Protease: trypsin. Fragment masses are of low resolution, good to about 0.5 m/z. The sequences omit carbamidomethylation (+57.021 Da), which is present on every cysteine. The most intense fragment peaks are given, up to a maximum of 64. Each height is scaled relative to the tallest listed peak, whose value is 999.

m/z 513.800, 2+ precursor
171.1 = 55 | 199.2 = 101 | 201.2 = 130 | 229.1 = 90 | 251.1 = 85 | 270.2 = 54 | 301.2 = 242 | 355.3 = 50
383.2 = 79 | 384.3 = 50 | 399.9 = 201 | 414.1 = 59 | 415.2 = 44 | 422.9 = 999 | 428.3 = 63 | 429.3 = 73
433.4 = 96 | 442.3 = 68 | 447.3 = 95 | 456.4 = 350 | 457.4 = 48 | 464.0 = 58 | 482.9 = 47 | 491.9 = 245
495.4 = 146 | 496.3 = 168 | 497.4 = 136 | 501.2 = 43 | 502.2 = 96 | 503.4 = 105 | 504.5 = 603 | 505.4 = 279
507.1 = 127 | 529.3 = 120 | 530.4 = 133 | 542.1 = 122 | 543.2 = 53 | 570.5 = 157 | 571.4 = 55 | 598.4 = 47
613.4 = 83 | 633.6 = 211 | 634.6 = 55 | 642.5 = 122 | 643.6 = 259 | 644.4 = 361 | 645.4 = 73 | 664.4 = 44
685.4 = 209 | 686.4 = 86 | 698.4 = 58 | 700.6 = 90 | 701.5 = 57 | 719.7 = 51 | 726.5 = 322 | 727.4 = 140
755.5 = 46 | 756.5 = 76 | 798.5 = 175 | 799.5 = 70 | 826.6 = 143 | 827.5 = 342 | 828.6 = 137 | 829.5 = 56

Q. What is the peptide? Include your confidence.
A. DLIDRIPGK
Certainty: high, 99%

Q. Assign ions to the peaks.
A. 504.5 -> precursor-H2O(2+) | 456.4 -> y8(2+) | 726.5 -> b6 | 301.2 -> y3 | 685.4 -> y6 | 399.9 -> y7(2+) | 798.5 -> y7 | 570.5 -> y5 | 727.4 -> b6+i | 201.2 -> a2 | 229.1 -> b2 | 686.4 -> y6+i | 613.4 -> b5 | 429.3 -> a4 | 799.5 -> y7+i | 571.4 -> y5+i

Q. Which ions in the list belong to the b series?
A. b2, b5 and b6.

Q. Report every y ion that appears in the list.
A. y3, y5, y6, y7 and y8.

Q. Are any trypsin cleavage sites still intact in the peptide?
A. Uncut after R5; total 1.

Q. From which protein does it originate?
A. Raptor N-terminal CASPase-like domain-containing protein (CHLRE_08g371957v5, A0A2K3DHD1), residues 308 to 316.